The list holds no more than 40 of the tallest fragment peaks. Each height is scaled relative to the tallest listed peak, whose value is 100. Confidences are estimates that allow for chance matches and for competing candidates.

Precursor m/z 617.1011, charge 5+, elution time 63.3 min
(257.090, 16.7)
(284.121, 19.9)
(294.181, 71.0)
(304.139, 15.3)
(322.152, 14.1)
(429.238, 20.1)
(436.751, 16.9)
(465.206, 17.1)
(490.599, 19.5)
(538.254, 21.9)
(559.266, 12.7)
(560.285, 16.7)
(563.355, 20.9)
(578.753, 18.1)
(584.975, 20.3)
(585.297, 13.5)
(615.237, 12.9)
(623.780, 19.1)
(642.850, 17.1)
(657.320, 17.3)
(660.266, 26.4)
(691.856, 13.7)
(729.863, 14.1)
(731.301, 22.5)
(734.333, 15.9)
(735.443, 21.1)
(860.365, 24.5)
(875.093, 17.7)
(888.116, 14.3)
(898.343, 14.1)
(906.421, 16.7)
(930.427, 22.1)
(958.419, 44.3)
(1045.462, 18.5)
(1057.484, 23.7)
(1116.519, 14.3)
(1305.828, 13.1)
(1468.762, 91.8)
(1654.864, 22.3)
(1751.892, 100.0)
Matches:
  WSVSGDREDAAGVPDAPSHFQHTAGLVFK (0.90)
Modifications: none
Elemental formula: C137H201N39O43
From protein: Cell envelope biogenesis protein OmpA (BKM63_04650, A0A1J7CPQ2)
Species: Flavobacterium johnsoniae
Neutral mass: 3080.469 Da
Residues whose order the peaks leave open: W1-V13, D15-A16, P17-S18, H19-Q21, T23-A24, G25-V27, F28-K29
Labelled peaks: 294.181 -> y2; 563.355 -> y5; 735.443 -> y7; 436.751 -> y8^2; 642.850 -> y11^2; 1468.762 -> y13; 1654.864 -> y15; 1751.892 -> y16; 578.753 -> b11-H2O^2; 304.139 -> int. PSH-H2O; 322.152 -> int. PSH; 734.333 -> int. PSHFQH

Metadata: The specimen is from Flavobacterium johnsoniae. Sample conditions: medium: CYE medium. The enzyme used for digestion was trypsin. Mass spectrometer: timsTOF Pro.